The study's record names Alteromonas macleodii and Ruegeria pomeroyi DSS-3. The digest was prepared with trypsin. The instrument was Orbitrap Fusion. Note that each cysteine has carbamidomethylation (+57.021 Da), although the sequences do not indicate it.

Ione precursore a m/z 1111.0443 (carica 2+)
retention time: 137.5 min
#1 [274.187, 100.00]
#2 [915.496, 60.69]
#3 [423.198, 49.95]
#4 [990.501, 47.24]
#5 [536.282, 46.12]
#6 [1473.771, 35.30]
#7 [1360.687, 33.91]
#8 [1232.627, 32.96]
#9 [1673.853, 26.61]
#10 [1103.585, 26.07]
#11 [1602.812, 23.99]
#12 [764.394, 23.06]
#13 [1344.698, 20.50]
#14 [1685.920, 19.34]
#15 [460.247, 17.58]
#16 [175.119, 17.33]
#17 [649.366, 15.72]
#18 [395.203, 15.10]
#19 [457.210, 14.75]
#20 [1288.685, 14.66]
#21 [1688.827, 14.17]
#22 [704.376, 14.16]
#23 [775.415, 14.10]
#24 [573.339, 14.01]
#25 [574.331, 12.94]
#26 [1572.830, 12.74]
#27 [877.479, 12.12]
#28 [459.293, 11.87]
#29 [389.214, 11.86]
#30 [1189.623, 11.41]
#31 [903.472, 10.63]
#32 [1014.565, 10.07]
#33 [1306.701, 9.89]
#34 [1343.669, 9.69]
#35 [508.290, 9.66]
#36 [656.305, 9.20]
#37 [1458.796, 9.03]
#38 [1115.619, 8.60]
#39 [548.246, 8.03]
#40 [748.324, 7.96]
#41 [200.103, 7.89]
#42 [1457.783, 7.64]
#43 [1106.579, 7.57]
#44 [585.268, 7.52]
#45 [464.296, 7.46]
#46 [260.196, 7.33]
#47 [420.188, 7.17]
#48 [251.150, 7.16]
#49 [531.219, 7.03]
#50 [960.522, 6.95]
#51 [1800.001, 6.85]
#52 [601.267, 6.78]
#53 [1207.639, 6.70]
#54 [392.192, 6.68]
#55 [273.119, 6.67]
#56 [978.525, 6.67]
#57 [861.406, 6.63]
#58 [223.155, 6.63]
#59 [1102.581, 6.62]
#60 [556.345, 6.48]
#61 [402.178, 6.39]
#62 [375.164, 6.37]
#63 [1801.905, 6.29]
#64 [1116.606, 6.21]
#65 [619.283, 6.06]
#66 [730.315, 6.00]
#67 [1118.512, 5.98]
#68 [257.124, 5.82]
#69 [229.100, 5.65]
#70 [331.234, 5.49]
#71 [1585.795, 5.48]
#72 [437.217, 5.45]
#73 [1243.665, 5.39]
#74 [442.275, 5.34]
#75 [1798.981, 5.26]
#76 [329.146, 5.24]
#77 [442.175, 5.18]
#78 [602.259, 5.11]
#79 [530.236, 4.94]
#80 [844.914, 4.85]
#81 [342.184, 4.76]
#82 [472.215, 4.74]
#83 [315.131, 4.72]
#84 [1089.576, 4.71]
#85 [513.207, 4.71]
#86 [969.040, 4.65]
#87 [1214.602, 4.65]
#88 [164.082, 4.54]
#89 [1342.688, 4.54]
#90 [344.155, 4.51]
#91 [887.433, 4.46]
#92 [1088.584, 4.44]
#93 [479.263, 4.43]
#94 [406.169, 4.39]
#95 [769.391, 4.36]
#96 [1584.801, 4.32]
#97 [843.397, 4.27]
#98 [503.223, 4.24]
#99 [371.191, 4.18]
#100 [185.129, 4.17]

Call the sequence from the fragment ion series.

Precursor m/z = 1111.0443, charge = 2+, neutral mass = 2220.074 Da.

y-ion ladder, read starting at the C-terminus, from H2O plus a proton (19.018):
y1 175.119: +156.101 = R
y2 274.187: +99.068 = V
y3 389.214: +115.027 = D
y4 460.247: +71.033 = A
y5 573.339: +113.092 = L/I
y6 704.376: +131.037 = M
y7 775.415: +71.039 = A
y8 903.472: +128.057 = Q
y9 990.501: +87.029 = S
y10 1103.585: +113.084 = L/I
y11 1232.627: +129.042 = E
y12 1360.687: +128.060 = Q
y13 1473.771: +113.084 = L/I
y14 1602.812: +129.041 = E
y15 1673.853: +71.041 = A
y16 1801.905: +128.052 = Q
Beyond the last y ion, up to the whole peptide (MH+): 419.18 = residues left unassigned

b ladder, read from the N-terminal end, beginning with a proton (1.007):
b 420.188: +419.181 = residues left unassigned
b 548.246: +128.058 = Q
b 619.283: +71.037 = A
b 748.324: +129.041 = E
b 861.406: +113.082 = L/I
b 1118.512: +257.106 = tentatively A + W, or E + Q, order unknown

Sequence with mass gaps: <gap 419.181>QAELQELSQAMLADVR. Each L may be isoleucine.

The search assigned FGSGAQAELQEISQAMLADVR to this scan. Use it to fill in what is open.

419.181 Da is FGSGA, whose residues add up to 419.180.
Whole peptide: calculated 2220.084 Da, measured 2220.074.

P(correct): 99%
Labelled peaks:
y(2)	274.187
y(9)	990.501
y(13)	1473.771
y(12)	1360.687
y(11)	1232.627
y(15)	1673.853
y(10)	1103.585
y(14)	1602.812
y(4)	460.247
y(1)	175.119
y(6)	704.376
y(7)	775.415
y(5)	573.339
y(3)	389.214
y(8)	903.472
y(12)-NH3	1343.669
b(6)	548.246
b(8)	748.324
internal AQ	200.103
b(5)	420.188
b(6)-NH3	531.219
b(7)-H2O	601.267
a(5)	392.192
internal GSGA	273.119
b(9)	861.406
b(5)-H2O	402.178
y(16)	1801.905
b(7)	619.283
b(8)-H2O	730.315
b(11)	1118.512
internal GAQ	257.124
y(14)-NH3	1585.795
internal QAE	329.146
b(7)-NH3	602.259
b(6)-H2O	530.236
y(12)-H2O	1342.688
internal SGAQ	344.155
y(14)-H2O	1584.801
b(9)-H2O	843.397
internal ELQ	371.191
internal LA	185.129